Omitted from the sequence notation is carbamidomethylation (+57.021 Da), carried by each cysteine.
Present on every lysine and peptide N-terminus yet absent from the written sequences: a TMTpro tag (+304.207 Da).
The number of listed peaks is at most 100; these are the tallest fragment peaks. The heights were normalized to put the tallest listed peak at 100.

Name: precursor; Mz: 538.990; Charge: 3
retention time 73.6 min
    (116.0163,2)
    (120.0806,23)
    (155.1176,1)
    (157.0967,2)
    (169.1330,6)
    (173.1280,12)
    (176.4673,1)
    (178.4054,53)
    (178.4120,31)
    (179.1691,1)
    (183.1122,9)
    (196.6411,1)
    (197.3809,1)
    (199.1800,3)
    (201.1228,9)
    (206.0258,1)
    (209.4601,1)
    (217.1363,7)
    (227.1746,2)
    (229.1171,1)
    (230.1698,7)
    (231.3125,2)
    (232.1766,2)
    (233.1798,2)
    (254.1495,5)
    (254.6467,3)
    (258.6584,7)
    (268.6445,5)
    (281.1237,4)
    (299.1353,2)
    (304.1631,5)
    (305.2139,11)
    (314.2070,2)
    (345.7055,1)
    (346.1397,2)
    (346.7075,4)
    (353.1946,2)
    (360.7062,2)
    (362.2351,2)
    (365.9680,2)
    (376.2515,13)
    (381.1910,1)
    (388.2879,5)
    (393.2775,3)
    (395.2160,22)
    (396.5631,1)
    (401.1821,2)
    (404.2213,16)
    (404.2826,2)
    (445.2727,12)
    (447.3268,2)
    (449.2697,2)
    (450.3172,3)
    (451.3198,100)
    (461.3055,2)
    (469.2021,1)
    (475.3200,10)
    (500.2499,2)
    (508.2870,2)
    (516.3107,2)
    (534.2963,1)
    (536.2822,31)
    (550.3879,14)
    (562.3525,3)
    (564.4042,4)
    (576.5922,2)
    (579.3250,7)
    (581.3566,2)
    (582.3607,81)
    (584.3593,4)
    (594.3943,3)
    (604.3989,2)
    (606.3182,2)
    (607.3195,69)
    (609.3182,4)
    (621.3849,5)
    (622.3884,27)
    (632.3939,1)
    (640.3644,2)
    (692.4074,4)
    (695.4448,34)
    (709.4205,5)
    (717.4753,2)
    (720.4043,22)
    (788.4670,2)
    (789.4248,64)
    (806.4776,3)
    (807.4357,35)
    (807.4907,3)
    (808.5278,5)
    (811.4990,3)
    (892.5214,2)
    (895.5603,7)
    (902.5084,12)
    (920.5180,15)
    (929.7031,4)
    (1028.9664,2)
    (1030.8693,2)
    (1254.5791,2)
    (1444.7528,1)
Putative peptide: ACAISILMK (very strong)
PTMs: only the fixed ones; Molecular formula: C59[13C]14H129N13[15N]4O18S2; Cleavages seen: 8 of 8; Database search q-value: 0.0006; Source protein: L-lactate dehydrogenase A chain (LDHA, P00338); Residues: 34-42; Taxon: Homo sapiens; Precursor neutral mass: 1613.948 Da; Termini: one end was not made by the enzyme; Stretches of unproven order: none
Interpreted peaks:
451.3198	y1 +K
582.3607	y2 +M
695.4448	y3 +L
808.5278	y4 +I
895.5603	y5 +S
376.2515	b1 +A
536.2822	b2 +C
607.3195	b3 +A
720.4043	b4 +I
807.4357	b5 +S
920.5180	b6 +I
789.4248	b5-H2O
902.5084	b6-H2O
508.2870	a2
579.3250	a3
692.4074	a4
892.5214	a6
173.1280	internal IS-CO
183.1122	internal IS-H2O
199.1800	internal IL-CO
201.1228	internal IS
227.1746	internal IL
314.2070	internal ISI
305.2139	cleaved tag

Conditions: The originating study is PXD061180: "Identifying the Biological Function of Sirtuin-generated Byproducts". This sample is of Homo sapiens origin. Experimental condition: strain: HCT116; material: cell lysate; extract: soluble fraction after 48-58 °C heat gradient; multiplexed treatments: water control, O-acetyl-ADP-ribose, ADP-ribose, nicotinamide, NAD, AMP (1 mM each). Enzyme: trypsin. Mass spectrometer Orbitrap Fusion Lumos, fragmentation HCD.